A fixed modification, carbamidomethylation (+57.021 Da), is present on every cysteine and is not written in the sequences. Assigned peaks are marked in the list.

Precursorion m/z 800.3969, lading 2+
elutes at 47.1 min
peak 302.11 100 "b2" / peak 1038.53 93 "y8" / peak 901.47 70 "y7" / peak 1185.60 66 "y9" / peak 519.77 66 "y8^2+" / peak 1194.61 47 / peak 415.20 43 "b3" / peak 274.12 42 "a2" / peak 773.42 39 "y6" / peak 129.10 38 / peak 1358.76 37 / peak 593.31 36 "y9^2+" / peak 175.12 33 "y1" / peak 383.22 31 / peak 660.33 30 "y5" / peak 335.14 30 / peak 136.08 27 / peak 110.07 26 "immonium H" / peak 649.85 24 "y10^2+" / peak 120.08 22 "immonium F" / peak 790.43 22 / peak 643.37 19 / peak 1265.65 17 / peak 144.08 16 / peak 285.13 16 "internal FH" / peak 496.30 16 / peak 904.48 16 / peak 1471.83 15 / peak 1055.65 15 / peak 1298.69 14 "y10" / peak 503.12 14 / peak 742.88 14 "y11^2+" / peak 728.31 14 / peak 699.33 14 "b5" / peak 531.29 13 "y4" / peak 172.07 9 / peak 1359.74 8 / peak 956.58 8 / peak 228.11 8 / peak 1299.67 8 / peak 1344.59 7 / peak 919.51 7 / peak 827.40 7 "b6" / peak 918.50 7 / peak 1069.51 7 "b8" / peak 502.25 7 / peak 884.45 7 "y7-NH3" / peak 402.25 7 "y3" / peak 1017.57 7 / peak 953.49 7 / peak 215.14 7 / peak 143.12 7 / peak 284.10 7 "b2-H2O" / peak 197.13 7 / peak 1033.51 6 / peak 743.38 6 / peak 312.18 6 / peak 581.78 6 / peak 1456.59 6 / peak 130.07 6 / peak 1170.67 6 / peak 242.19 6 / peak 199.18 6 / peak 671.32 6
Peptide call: DWLFHQIEENLR
Estimated confidence: 99%
Mods: none
Monoisotopic mass: 1598.7841 Da
Intensity explained: 60%
Neutral mass: 1598.779 Da
Order taken from the database: N10-L11

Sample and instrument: Taxon: Homo sapiens. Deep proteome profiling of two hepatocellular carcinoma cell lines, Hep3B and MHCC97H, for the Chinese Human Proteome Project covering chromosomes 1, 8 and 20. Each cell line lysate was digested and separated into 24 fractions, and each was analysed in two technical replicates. Conditions of this sample: run type: fraction series; strain: MHCC97H; material: cells; health: hepatocellular carcinoma; method: Q Exactive, data-dependent LC-MS/MS; fraction: fraction 10. The spectra were recorded with HCD fragmentation.